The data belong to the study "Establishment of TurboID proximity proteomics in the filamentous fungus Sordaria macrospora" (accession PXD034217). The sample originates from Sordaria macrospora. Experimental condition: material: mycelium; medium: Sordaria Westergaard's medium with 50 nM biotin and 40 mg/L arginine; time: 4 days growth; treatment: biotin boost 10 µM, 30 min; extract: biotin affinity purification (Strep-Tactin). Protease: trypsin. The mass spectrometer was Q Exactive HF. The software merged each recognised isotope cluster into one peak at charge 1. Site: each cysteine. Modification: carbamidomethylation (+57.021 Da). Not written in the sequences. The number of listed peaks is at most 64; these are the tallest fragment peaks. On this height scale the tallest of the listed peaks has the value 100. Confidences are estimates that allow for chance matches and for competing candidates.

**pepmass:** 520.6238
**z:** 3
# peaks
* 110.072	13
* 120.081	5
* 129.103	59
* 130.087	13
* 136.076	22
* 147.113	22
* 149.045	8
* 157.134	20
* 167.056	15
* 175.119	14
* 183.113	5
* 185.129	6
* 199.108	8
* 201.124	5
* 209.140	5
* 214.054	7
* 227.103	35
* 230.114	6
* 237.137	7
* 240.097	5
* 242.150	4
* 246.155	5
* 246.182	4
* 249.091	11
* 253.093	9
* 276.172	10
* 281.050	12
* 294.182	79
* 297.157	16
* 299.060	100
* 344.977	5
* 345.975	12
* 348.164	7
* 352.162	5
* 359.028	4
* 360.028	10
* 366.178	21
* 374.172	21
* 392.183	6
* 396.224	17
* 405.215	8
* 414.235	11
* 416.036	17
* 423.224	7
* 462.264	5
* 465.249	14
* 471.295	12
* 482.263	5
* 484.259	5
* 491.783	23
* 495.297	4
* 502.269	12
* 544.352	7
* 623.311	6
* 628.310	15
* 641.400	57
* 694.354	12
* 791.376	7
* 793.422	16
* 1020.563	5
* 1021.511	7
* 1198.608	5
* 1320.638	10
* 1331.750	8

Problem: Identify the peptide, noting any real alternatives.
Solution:
#1 LDHVYYKPAQVVK [very strong, 99%]

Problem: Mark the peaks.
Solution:
  110.072 imm H
  129.103 y1-H2O
  130.087 y1-NH3
  136.076 imm Y
  147.113 y1
  201.124 a2
  246.182 y2
  297.157 int. PAQ
  348.164 b3-H2O
  352.162 int. DHV
  366.178 b3
  396.224 int. PAQV
  465.249 b4
  495.297 int. PAQVV
  544.352 y5
  628.310 b5
  641.400 y6
  791.376 b6
  1331.750 y11

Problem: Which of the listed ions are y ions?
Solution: y1, y2, y5, y6 and y11.

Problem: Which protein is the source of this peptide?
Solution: Eukaryotic translation initiation factor 3 subunit C (NIP1, A0A8S8ZJD4), residues 451 to 463.

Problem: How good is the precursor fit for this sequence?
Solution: theoretical_mz=520.6242; error=-0.8 ppm.